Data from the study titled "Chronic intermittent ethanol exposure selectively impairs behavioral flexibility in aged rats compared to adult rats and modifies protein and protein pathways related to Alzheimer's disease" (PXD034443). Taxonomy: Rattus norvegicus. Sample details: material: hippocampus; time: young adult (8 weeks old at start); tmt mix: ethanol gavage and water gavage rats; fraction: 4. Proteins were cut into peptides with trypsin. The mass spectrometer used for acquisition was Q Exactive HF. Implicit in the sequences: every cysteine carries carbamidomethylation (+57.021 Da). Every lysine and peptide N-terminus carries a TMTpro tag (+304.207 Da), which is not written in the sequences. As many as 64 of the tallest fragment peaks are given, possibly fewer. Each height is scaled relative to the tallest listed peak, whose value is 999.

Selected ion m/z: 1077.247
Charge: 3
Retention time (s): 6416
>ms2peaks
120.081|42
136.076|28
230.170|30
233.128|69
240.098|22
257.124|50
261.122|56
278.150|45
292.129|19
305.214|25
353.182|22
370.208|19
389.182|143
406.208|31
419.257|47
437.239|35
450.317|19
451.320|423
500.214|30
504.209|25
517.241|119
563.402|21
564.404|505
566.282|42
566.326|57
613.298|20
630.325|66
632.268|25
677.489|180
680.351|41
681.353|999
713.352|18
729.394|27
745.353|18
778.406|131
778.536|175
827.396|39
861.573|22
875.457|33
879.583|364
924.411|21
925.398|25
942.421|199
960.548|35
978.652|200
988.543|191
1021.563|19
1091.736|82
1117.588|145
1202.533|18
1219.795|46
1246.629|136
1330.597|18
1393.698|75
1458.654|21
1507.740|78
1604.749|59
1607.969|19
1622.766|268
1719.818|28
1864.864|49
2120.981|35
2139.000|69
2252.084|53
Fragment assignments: [(451.32, "y1"), (564.40, "y2"), (677.49, "y3"), (778.54, "y4"), (879.58, "y5"), (978.65, "y6"), (1091.74, "y7"), (1219.80, "y8"), (1607.97, "y11"), (419.26, "b1"), (566.33, "b2"), (681.35, "b3"), (778.41, "b4"), (875.46, "b5"), (988.54, "b6"), (1117.59, "b7"), (1246.63, "b8"), (1393.70, "b9"), (1507.74, "b10"), (1622.77, "b11"), (1719.82, "b12"), (2139.00, "b15"), (2252.08, "b16"), (861.57, "y5-H2O"), (1604.75, "b11-H2O"), (1864.86, "b13-H2O"), (2120.98, "b15-H2O"), (960.55, "a6"), (233.13, "internal PY-CO"), (257.12, "internal QQ"), (261.12, "internal PY"), (292.13, "internal YQ"), (370.21, "internal QQL"), (389.18, "internal PYQ"), (437.24, "internal PPIE"), (504.21, "internal DPYQ"), (517.24, "internal PYQQ"), (566.28, "internal PPIEE"), (630.33, "internal PYQQL"), (713.35, "internal PPIEEF"), (729.39, "internal PYQQLV"), (120.08, "imm(F)"), (136.08, "imm(Y)"), (305.21, "tag ion")]
Peptide matches: {"NFDPPIEEFNDPYQQLVTTLIK": "secure, 99%"}
Mods: only the fixed ones; Chemical formula: C137[13C]14H231N29[15N]4O44; Monoisotopic mass: 3228.7204 Da; Share of listed intensity explained: 89%; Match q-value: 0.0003; From protein: Prenylcysteine oxidase 1 (Pcyox1, Q99ML5); Position in protein: 327-348; Protein's organism: Rattus norvegicus; Stretches of unproven order: Y13-Q14